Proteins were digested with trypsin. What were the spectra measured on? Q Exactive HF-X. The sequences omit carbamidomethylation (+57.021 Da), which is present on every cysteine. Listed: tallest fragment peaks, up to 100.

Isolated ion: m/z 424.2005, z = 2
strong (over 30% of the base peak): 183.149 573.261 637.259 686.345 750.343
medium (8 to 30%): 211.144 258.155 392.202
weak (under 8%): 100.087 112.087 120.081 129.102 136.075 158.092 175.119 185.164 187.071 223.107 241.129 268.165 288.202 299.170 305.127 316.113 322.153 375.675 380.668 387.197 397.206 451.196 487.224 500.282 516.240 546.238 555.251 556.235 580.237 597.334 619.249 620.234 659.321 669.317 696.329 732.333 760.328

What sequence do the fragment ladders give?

The precursor at m/z 424.2005 with charge 2+ has a neutral mass of 846.386 Da.

y series read C-terminus first; origin at water plus a proton (19.018):
y1 175.119: +156.101 = R
y2 322.153: +147.034 = M(+15.99)
y3 451.196: +129.043 = E
y4 580.237: +129.041 = E
y5 637.259: +57.022 = G
y6 750.343: +113.084 = L/I
MH+ - last y ion: 97.05 = P

b series, read from the N-terminus, starting from a proton (1.007):
b2 211.144: +210.137 = possibly L/I + P
b3 268.165: +57.021 = G
b4 397.206: +129.041 = E
From: last b ion; to: whole peptide (MH+ - H2O); difference: 432.18 = a gap (residues unknown)

The matched sequence, PLGEEM[Oxidation]R, has a theoretical mass of 846.391 Da. These steps cannot tell L from I.

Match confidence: 99%
Matched peaks: 112.087 Imm-R-NH3, 158.092 y1-NH3+, 175.119 y1+, 183.149 a2+, 187.071 GE internal, 211.144 b2+, 258.155 y2-CH4SO+, 268.165 b3+, 305.127 y2-NH3+, 316.113 GEE internal, 322.153 y2+, 375.675 y6++, 387.197 y3-CH4SO+, 392.202 prec-CH4SO++, 397.206 b4+, 451.196 y3+, 516.240 y4-CH4SO+, 573.261 y5-CH4SO+, 580.237 y4+, 619.249 y5-H2O+, 620.234 y5-NH3+, 637.259 y5+, 686.345 y6-CH4SO+, 732.333 y6-H2O+, 750.343 y6+